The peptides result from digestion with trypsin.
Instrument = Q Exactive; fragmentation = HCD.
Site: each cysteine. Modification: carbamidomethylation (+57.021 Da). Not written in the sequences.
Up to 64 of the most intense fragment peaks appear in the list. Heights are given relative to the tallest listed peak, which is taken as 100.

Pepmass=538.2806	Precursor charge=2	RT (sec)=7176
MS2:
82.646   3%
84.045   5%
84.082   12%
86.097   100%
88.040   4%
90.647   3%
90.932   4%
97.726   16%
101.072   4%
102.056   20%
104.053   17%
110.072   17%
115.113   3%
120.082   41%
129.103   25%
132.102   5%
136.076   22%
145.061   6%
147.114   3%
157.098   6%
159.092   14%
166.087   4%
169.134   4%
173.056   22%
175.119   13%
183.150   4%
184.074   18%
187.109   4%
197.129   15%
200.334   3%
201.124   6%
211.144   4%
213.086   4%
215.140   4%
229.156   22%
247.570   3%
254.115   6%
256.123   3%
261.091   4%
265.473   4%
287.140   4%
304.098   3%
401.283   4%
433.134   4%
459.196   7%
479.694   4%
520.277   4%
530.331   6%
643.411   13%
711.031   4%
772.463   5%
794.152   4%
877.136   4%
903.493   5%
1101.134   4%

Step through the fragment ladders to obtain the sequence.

A neutral mass of 1074.547 Da follows from the precursor at m/z 538.2806 with charge 2+.

Stepping through the y ions from the C-terminus, beginning from water plus a proton (19.018):
y1 175.119: +156.101 = R
y3 401.283: +226.164 = a mass that would fit L/I + L/I
y4 530.331: +129.048 = E
y5 643.411: +113.080 = L/I
y6 772.463: +129.052 = E
y7 903.493: +131.030 = M
From the last y ion to the intact peptide (MH+): 172.06 = a gap that could be D + G

From a start of one proton (1.007), the b ions read from the N-terminal end:
b? 173.056: +172.049 = a gap that could be D + G
b? 304.098: +131.042 = M
b? 433.134: +129.036 = E

Result: [172.049]MELE[226.164]R, incomplete where a mass is shown. L is written for L/I.

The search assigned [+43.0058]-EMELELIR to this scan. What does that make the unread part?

Gap 172.049 -> [+43.0058]-E (172.048)
Gap 226.164 -> LI (226.168)
Calculated mass 1074.538 Da; observed 1074.547 Da.

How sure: fairly confident
Matched peaks: imm(E-H2O) at 84.05 | imm(L/I) at 86.10 | imm(E) at 102.06 | imm(M) at 104.05 | a1 at 145.06 | b1 at 173.06 | y1 at 175.12 | b2 at 304.10 | y3 at 401.28 | b3 at 433.13 | y4 at 530.33 | y5 at 643.41 | y6 at 772.46 | y7 at 903.49